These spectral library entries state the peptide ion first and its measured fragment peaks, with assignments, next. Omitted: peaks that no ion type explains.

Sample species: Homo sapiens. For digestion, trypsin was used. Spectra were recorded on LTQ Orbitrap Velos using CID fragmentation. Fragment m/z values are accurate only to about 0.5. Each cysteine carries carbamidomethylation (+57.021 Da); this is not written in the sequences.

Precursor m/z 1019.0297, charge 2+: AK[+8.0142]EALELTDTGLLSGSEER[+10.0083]
521.2[8] "b5"
587.2[24] "y5"
632.4[7] "b6-H2O"
650.4[20] "b6"
674.2[41] "y6"
675.3[14] "y6 isotope"
763.5[25] "b7"
764.5[11] "b7 isotope"
787.4[35] "y7"
788.3[14] "y7 isotope"
846.5[7] "b8-H2O"
864.4[11] "b8"
900.3[17] "y8"
901.4[11] "y8 isotope"
957.5[59] "y9"
958.5[28] "y9 isotope"
974.5[8] "y18-H2O++"
979.4[24] "b9"
980.5[18] "b9 isotope"
984.0[9] "y18++"
1040.4[7] "y10-H2O"
1058.5[100] "y10"
1059.5[54] "y10 isotope"
1080.7[8] "b10"
1155.5[7] "y11-H2O"
1156.6[8] "y11-NH3"
1173.5[62] "y11"
1174.6[36] "y11 isotope"
1250.7[14] "b12"
1251.7[11] "b12 isotope"
1256.6[17] "y12-H2O"
1274.6[99] "y12"
1275.6[72] "y12 isotope"
1345.8[8] "b13-H2O"
1363.7[9] "b13"
1369.8[8] "y13-H2O"
1370.7[12] "y13-NH3"
1387.7[75] "y13"
1388.6[42] "y13 isotope"
1450.6[13] "b14"
1451.8[9] "b14 isotope"
1498.7[13] "y14-H2O"
1516.7[37] "y14"
1517.7[37] "y14 isotope"
1629.8[22] "y15"
1630.8[11] "y15 isotope"
1700.9[13] "y16"
1701.9[12] "y16 isotope"
P(correct): 0.99

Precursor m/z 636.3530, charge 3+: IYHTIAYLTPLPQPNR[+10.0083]
311.3[45] "y5++"
378.3[19] "y3-H2O"
396.3[32] "y3"
416.4[68] "y7++"
488.4[16] "b8++"
524.5[27] "y4"
578.5[43] "b10-H2O++"
587.4[21] "b10++"
734.5[15] "y6"
804.9[14] "b14++"
831.5[100] "y7"
862.4[19] "b7"
897.7[29] "y15++"
975.4[24] "b8"
976.5[17] "b8 isotope"
1076.5[42] "b9"
P(correct): 0.99

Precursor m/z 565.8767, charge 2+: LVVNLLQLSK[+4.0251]
185.1[15] "a2"
213.2[16] "b2"
238.3[5] "y2"
351.3[7] "y3"
426.4[7] "b4"
461.4[6] "y4-H2O"
462.3[10] "y4-NH3"
479.3[24] "y4"
480.3[9] "y4 isotope"
509.4[5] "y9++"
511.4[5] "a5"
522.3[10] "b5-NH3"
539.3[17] "b5"
592.4[47] "y5"
593.4[15] "y5 isotope"
652.5[10] "b6"
688.4[5] "y6-NH3"
705.6[19] "y6"
706.5[7] "y6 isotope"
780.4[8] "b7"
819.6[41] "y7"
820.5[21] "y7 isotope"
893.6[8] "b8"
894.7[5] "b8 isotope"
901.6[9] "y8-NH3"
918.6[100] "y8"
919.6[53] "y8 isotope"
980.6[11] "b9"
P(correct): 0.99

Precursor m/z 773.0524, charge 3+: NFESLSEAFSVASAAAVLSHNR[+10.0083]
391.2[4] "b3"
523.2[7] "y4"
636.3[5] "y5"
720.6[19] "y14++"
735.4[6] "y6"
806.5[4] "y7"
820.5[25] "y16++"
864.0[100] "y17++"
920.6[27] "y18++"
963.8[45] "y19++"
1028.5[76] "y20++"
1106.6[8] "y11"
1107.4[5] "y11 isotope"
P(correct): 0.99